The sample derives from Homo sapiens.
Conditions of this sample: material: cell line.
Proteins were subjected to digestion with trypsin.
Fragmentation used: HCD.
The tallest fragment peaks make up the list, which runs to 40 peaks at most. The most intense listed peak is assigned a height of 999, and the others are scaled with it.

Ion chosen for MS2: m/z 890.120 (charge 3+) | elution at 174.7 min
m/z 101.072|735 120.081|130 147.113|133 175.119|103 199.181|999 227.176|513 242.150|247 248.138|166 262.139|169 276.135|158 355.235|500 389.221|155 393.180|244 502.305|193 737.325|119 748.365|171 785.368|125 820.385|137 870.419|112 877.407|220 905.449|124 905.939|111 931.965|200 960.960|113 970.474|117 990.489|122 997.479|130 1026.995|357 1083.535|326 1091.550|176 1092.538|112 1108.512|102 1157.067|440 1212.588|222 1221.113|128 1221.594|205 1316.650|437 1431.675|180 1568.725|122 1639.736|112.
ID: LLQFLDQAVAHDPQTLEQNIMDK isolated at M+1
Confidence: 90%
Lower-ranked matches: none
Mods: none | Molecular formula: C117H187N31O38S | Calculated mass: 2666.3374 Da | Explained intensity: 83% | Bonds covered: 16 of 22 | Measured neutral mass: 2667.338 Da (M+1 peak) | Residues the ladder does not order: D6-Q7, A8-V9, P13-Q14, Q18-I20
Ions assigned: 101.072 = Q immonium, 120.081 = F immonium, 147.113 = y1, 199.181 = a2, 227.176 = b2, 242.150 = int(LQ), 248.138 = int(QF-CO), 262.139 = y2, 276.135 = int(QF), 355.235 = b3, 389.221 = int(LQF), 393.180 = y3, 502.305 = b4, 748.365 = y6, 820.385 = y14^2, 877.407 = y7, 905.449 = y16^2, 960.960 = y17-NH3^2, 990.489 = y8, 1026.995 = y18^2, 1083.535 = y19^2, 1091.550 = y9, 1157.067 = y20^2, 1212.588 = y21-NH3^2, 1221.113 = y21^2, 1316.650 = y11, 1431.675 = y12, 1568.725 = y13